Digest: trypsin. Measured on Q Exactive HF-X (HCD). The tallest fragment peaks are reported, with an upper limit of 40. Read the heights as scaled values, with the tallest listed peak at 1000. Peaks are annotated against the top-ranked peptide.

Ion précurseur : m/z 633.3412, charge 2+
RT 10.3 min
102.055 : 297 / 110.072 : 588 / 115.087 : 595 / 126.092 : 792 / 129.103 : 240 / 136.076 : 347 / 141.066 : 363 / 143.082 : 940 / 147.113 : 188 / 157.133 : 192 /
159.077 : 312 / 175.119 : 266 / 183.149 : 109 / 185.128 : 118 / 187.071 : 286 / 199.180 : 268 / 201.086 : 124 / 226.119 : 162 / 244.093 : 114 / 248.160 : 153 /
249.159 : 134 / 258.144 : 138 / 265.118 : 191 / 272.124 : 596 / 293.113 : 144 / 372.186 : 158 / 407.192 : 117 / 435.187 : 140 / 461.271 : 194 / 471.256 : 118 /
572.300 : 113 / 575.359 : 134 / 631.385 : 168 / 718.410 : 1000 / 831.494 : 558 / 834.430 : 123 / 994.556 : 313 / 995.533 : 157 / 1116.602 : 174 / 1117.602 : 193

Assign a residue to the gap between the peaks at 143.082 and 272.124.
The peaks are 129.042 apart, matching glutamate (E) with residue mass 129.043.

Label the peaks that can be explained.
y1 147.113
y2 248.160
y4 461.271
y6 718.410
y7 831.494
y8 994.556
b2 143.082
b3 272.124
b4 435.187
y1-H2O 129.103
a2 115.087
a4 407.192
internal AE 201.086
internal SK[Acetyl] 258.144
internal EY-CO 265.118
internal EY 293.113
internal SK[Acetyl]N 372.186
internal SK[Acetyl]NV 471.256
Imm-E 102.055
Imm-K(ac)-NH3 126.092
Imm-Y 136.076

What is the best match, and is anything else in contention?
AAEYISK[Acetyl]NVTK, probability 99%